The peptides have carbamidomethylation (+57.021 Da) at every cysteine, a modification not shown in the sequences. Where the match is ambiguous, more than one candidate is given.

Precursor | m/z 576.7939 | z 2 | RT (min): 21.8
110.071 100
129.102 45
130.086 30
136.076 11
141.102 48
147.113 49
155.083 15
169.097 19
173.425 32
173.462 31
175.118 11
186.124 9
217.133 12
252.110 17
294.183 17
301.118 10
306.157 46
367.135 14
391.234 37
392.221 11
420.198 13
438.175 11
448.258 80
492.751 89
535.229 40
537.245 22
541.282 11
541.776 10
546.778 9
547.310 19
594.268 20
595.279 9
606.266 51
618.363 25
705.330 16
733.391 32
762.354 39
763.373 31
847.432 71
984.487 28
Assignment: (+26)-AAHNDAVGPFK 0.90
Mass error: +0.8 ppm; Backbone bonds with an ion: 9 of 10; Source protein: Glutamate dehydrogenase (gluD, D5RE87); Neutral mass: 1151.573 Da
Peak annotations: 110.071: immonium H; 492.751: y9^2; 448.258: y4; 847.432: y8; 606.266: b6; 147.113: y1; 141.102: a2; 306.157: b3; 129.102: y1-18; 535.229: b5; 762.354: b8; 391.234: y3; 733.391: y7; 130.086: y1-17; 984.487: y9; 618.363: y6; 169.097: b2; 294.183: y2; 252.110: internal HN; 705.330: b7; 155.083: internal GP; 367.135: internal HND; 420.198: b4; 438.175: internal AHND

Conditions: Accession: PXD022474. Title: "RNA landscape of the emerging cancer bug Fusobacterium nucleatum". Derived from Fusobacterium nucleatum subsp. nucleatum ATCC 23726. Experimental condition: strain: ATCC 23726. Protease used: trypsin. Spectra were recorded on Orbitrap Fusion using HCD fragmentation.